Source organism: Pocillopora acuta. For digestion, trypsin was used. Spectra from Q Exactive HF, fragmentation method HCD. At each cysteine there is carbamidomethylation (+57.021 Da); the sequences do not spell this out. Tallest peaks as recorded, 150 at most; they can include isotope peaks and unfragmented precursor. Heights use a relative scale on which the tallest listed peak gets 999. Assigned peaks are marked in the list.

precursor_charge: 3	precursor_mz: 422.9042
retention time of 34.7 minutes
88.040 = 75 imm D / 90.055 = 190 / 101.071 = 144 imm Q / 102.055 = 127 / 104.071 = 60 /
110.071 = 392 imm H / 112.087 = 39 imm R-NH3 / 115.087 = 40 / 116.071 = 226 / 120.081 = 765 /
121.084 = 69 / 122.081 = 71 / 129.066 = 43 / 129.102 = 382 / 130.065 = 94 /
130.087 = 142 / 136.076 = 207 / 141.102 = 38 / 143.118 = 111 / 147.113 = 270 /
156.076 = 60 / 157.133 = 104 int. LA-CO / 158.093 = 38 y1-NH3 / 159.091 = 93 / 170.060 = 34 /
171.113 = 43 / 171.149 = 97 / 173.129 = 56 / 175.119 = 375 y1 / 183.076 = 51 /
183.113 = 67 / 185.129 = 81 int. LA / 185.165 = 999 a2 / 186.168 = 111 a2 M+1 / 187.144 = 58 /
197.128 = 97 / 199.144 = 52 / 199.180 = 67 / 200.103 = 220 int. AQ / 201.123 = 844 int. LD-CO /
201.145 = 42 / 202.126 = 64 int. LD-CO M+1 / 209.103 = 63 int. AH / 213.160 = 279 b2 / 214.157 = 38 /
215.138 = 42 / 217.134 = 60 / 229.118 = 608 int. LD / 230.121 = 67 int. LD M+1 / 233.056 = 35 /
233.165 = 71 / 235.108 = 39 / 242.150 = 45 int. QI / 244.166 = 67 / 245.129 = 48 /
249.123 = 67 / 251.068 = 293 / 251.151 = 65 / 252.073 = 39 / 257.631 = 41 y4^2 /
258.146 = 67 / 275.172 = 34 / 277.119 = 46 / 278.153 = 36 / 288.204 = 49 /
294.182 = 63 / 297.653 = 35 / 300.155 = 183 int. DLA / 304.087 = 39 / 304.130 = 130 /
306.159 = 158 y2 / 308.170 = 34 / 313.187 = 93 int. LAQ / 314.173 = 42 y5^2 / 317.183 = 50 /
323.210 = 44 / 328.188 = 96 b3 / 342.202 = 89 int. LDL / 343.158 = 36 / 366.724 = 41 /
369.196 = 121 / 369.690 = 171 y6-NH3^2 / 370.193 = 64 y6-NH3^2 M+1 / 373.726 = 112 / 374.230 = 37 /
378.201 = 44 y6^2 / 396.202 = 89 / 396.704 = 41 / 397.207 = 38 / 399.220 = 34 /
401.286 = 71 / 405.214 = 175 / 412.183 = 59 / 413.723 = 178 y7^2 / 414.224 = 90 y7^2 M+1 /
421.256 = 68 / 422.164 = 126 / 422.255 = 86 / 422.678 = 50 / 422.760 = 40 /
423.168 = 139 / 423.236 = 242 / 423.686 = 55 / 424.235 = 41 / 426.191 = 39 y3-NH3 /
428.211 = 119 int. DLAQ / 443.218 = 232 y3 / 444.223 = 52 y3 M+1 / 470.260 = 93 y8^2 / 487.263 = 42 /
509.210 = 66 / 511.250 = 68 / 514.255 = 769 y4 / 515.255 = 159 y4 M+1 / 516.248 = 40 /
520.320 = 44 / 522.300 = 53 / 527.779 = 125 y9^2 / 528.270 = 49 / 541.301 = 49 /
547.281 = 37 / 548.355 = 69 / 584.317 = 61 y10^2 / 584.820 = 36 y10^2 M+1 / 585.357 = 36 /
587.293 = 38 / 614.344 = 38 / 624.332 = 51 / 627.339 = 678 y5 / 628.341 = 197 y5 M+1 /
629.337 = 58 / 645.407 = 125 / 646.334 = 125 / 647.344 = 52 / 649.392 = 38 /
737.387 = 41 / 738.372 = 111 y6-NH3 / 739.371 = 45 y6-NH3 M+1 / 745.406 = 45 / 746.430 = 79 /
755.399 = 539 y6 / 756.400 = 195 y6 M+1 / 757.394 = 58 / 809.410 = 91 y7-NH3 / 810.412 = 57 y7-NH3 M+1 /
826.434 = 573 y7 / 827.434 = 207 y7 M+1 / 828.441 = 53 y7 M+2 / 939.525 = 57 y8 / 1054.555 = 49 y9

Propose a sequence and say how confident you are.
VLDLAQIAHMR (0.99)

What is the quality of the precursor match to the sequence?
Calculated m/z 422.9044 implies an error of -0.5 ppm.

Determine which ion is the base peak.
That peak, m/z 185.165, is a2: the first 2 residues (VL), charge 1+, minus CO.

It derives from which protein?
26S proteasome non-ATPase regulatory subunit 13 (pdam_00002710, A0A3M6TT67, Pocillopora damicornis), residues 340 to 350.

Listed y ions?
y1, y2, y3, y4, y5, y6, y7, y8, y9 and y10.